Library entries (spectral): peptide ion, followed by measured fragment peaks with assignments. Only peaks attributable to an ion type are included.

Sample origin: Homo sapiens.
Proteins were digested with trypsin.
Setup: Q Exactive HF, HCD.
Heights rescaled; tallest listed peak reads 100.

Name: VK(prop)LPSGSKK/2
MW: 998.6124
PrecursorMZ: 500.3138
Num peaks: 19
70.0660 13 Imm-P
72.0817 62 Imm-V
84.0816 36 Imm-K-NH3
86.0973 16 Imm-L/I
129.1027 40 y1-H2O
130.0869 9 y1-NH3
147.1131 16 y1
267.1705 12 b2-NH3
284.1974 95 b2
397.2823 19 b3
419.2609 5 y4
450.7807 13 y8++
457.2429 14 int. PSGSK
506.2937 6 y5
585.3347 7 y6-H2O
603.3474 100 y6
698.4167 8 y7-H2O
716.4321 75 y7
900.5514 10 y8
How sure: probable